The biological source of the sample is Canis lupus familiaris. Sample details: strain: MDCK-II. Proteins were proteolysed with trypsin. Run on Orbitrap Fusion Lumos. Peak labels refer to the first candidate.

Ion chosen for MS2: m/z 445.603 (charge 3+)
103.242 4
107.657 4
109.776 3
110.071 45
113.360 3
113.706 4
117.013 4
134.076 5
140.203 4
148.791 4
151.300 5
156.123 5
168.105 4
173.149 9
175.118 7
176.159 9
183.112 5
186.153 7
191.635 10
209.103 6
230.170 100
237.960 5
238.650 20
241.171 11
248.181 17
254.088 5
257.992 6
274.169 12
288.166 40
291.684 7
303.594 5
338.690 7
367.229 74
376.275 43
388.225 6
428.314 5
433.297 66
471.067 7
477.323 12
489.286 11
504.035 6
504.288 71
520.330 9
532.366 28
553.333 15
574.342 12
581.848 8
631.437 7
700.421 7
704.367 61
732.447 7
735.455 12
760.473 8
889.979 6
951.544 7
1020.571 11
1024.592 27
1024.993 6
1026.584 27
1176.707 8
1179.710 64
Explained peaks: 376.275: y1; 433.297: y2; 532.366: y3; 631.437: y4; 760.473: y5; 367.229: b1; 504.288: b2; 288.166: b3++; 704.367: b4; 951.544: y7-NH3; 209.103: internal-HA; 110.071: imm. H; 230.170: tag ion
Sequence: (tmt)-HHAEVVGK(tmt)
Posterior probability: 99%
PTMs: a TMT 6/10/11-plex tag on the N-terminus and a TMT 6/10/11-plex tag on K8
Intensity explained: 55%
Backbone bonds with an ion: 7 of 7